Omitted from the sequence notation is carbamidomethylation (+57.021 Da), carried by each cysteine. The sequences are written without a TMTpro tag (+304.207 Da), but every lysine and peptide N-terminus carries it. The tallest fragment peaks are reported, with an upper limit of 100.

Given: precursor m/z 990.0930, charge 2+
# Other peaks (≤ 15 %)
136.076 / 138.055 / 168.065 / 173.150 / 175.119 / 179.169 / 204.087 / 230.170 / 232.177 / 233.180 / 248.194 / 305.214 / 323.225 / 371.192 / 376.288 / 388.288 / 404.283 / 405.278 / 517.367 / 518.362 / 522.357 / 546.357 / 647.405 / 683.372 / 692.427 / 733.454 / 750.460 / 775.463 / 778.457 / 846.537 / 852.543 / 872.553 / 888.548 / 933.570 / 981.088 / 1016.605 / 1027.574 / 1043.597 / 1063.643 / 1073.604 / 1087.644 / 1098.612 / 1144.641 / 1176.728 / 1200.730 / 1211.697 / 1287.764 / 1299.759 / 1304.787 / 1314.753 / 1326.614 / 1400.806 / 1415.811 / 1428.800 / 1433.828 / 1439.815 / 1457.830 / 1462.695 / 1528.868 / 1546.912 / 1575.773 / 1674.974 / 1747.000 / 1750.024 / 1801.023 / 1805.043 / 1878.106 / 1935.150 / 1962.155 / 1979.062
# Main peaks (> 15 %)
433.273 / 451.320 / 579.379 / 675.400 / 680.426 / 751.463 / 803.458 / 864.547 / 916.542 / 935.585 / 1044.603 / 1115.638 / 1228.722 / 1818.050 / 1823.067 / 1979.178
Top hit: QLEQLQAIATGAK
Confidence in the match: 0.99
Mods: only the fixed ones; Elemental formula: C75[13C]14H153N19[15N]4O26; Intensity explained: 79%; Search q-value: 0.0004; Source protein: Laminin subunit alpha-4 (LAMA4, A0A9F2R0Q6); Order taken from the database: none
Peaks accounted for: 451.320 = y1, 522.357 = y2, 579.379 = y3, 680.426 = y4, 751.463 = y5, 864.547 = y6, 935.585 = y7, 1063.643 = y8, 1176.728 = y9, 1304.787 = y10, 1433.828 = y11, 1546.912 = y12, 433.273 = b1, 546.357 = b2, 675.400 = b3, 803.458 = b4, 916.542 = b5, 1044.603 = b6, 1115.638 = b7, 1228.722 = b8, 1299.759 = b9, 1400.806 = b10, 1457.830 = b11, 1528.868 = b12, 733.454 = y5-H2O, 846.537 = y6-H2O, 1287.764 = y10-NH3, 1415.811 = y11-H2O, 1027.574 = b6-NH3, 1098.612 = b7-NH3, 1211.697 = b8-NH3, 1439.815 = b11-H2O, 405.278 = a1, 518.362 = a2, 647.405 = a3, 775.463 = a4, 888.548 = a5, 1016.605 = a6, 1087.644 = a7, 1200.730 = a8, 981.088 = prec-H2O++, 1979.178 = prec, 371.192 = LEQ internal, 305.214 = tag ion

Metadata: Sample source (organism): Python bivittatus. Sample conditions: material: heart ventricle tissue; mixed: pooled feeding timepoints (TMT multiplex). Enzyme: trypsin. Spectra from Q Exactive HF-X. Processing: isotope clusters collapsed and converted to charge 1; other peaks left as measured.